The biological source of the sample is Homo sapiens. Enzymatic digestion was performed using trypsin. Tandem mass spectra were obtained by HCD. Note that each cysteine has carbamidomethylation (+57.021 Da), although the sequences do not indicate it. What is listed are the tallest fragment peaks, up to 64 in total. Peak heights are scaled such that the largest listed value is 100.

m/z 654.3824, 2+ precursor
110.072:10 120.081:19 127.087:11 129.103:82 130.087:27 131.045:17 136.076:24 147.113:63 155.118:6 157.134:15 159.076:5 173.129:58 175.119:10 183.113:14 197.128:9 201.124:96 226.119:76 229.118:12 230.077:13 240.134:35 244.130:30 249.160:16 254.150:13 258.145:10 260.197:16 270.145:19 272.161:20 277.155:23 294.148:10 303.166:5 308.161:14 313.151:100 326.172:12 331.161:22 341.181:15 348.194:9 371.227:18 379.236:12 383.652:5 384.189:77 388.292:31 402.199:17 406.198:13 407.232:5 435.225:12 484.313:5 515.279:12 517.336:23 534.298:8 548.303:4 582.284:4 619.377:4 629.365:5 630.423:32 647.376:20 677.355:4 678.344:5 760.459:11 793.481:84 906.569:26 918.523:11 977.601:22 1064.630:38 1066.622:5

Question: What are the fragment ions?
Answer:
- 147.113: y1 +K
- 260.197: y2 +L
- 388.292: y3 +K
- 517.336: y4 +E
- 630.423: y5 +L
- 793.481: y6 +Y
- 906.569: y7 +I
- 977.601: y8 +A
- 1064.630: y9 +S
- 131.045: b1 +[Carbamyl]-S
- 244.130: b2 +L
- 331.161: b3 +S
- 402.199: b4 +A
- 515.279: b5 +I
- 678.344: b6 +Y
- 129.103: y1-H2O
- 130.087: y1-NH3
- 226.119: b2-H2O
- 313.151: b3-H2O
- 384.189: b4-H2O
- 303.166: a3
- 159.076: int SA
- 173.129: int LS-CO
- 183.113: int LS-H2O
- 201.124: int LS
- 240.134: int EK-H2O
- 249.160: int IY-CO
- 254.150: int LSA-H2O
- 258.145: int EK
- 272.161: int LSA
- 277.155: int IY
- 348.194: int AIY
- 371.227: int LEK
- 406.198: int YLE
- 435.225: int SAIY
- 484.313: int LEKL
- 136.076: imm Y

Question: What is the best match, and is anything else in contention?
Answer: [Carbamyl]-SLSAIYLEKLK
Match probability: 0.99

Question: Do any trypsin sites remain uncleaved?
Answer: 1: after K9.

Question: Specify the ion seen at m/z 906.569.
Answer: What appears at m/z 906.569 is y7, namely the last 7 residues (IYLEKLK), charge 1+.

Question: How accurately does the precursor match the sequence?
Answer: The mass error is +0.5 ppm, as the calculated m/z is 654.3821.